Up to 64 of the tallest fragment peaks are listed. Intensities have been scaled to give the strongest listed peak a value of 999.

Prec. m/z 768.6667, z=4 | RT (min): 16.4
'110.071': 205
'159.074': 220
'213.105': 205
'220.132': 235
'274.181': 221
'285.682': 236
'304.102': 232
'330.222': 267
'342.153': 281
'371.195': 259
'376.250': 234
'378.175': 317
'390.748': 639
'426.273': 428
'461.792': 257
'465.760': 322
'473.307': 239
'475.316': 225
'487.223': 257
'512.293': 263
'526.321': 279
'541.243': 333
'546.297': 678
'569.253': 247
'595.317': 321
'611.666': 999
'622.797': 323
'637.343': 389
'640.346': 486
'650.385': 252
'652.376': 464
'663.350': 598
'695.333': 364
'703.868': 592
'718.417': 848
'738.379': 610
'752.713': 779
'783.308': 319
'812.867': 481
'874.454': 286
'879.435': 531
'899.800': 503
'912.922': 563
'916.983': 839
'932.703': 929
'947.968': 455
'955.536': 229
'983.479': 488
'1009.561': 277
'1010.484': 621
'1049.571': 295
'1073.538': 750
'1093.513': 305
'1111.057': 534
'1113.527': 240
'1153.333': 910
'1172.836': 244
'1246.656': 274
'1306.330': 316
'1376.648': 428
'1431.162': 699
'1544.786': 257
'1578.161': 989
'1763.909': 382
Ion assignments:
m/z 110.071: imm(H)
m/z 376.250: b1
m/z 473.307: b2
m/z 879.435: y15²⁺
m/z 947.968: y16²⁺
m/z 983.479: y17²⁺
m/z 1111.057: y20²⁺
Best candidate: [TMTpro]-APPPLAAALAHEAVSQLLQTDLSEFR and a sodium ion in place of a proton (+21.982 Da), position not fixed by the fragments
Probability correct: 0.40
Not ruled out: -

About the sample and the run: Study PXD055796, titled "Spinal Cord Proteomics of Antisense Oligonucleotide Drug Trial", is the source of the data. Sample organism: Homo sapiens. Conditions of this sample: run type: fraction series; material: spinal cord tissue; extract: high-pH reversed-phase peptide fraction; fraction: 24. The peptides come from proteins digested with trypsin. Data were collected with HCD fragmentation on Orbitrap Astral.